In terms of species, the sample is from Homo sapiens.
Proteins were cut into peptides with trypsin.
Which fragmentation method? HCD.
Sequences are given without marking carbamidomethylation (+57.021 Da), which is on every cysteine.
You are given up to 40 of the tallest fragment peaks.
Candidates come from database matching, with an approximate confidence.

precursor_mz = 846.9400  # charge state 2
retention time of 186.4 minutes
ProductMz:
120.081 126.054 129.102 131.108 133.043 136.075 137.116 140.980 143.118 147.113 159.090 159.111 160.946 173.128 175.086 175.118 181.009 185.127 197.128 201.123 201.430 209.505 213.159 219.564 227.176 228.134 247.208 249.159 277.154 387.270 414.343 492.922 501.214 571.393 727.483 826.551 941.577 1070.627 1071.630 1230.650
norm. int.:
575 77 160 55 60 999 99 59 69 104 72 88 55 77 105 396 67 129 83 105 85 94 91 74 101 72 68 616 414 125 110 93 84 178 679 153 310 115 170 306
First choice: LYANCEDVGVAILVR at M+1
Probability correct: 70%
Close rivals: LYAN(deam)CEDVGVAILVR (20%)
The extra dalton could be deamidation or an isotope peak.
Taxon: Homo sapiens
What each peak is under the best match:
immonium C(cam): 133.043
immonium Y: 136.075
y1: 175.118
internal AI: 185.127
internal LV: 213.159
internal IL: 227.176
internal GVA: 228.134
a2: 249.159
b2: 277.154
y3: 387.270
y5: 571.393
y7: 727.483
y8: 826.551
y9: 941.577
y10: 1070.627
y10 isotope: 1071.630
y11: 1230.650